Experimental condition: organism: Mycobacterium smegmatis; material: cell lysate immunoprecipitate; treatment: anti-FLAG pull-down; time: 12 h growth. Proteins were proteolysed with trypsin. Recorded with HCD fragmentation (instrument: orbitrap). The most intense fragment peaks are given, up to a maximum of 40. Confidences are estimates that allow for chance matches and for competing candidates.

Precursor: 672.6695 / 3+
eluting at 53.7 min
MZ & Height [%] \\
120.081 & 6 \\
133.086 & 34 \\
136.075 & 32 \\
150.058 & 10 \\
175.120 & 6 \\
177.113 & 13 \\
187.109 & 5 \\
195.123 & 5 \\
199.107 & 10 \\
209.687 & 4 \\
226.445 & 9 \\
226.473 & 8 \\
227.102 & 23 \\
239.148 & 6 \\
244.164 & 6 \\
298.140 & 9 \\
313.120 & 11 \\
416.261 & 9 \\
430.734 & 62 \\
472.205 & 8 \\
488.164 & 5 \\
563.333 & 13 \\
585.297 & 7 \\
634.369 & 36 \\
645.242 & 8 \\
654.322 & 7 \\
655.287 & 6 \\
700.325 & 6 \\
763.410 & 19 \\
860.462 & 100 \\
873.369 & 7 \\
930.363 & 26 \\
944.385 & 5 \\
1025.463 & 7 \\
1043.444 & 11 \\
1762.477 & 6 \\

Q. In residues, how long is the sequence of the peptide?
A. It contains 19 residues.

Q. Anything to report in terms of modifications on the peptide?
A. No, there is none to report.

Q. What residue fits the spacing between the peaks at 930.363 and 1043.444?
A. It works out to 113.081, which fits leucine or isoleucine (L/I) (residue mass 113.084).

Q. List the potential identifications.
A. VADGEDLDDLLPEAFAVAR
Match probability: 99%
Next best: none in contention

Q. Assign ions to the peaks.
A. 120.081 is imm. F, 175.120 is y(1), 199.107 is int PE-CO, 227.102 is int PE, 298.140 is int PEA, 416.261 is y(4), 430.734 is y(8)++, 472.205 is b(5), 563.333 is y(5), 634.369 is y(6), 700.325 is b(7), 763.410 is y(7), 860.462 is y(8), 930.363 is b(9), 1043.444 is b(10)

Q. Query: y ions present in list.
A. y1, y4, y5, y6, y7 and y8.

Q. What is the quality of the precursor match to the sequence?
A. The deviation from the calculated m/z of 672.6689 is +1.0 ppm.

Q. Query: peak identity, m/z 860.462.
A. Ion y(8) is the peak at m/z 860.462: the last 8 residues (PEAFAVAR), charge 1+.

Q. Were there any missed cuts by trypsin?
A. Missed cleavages: none.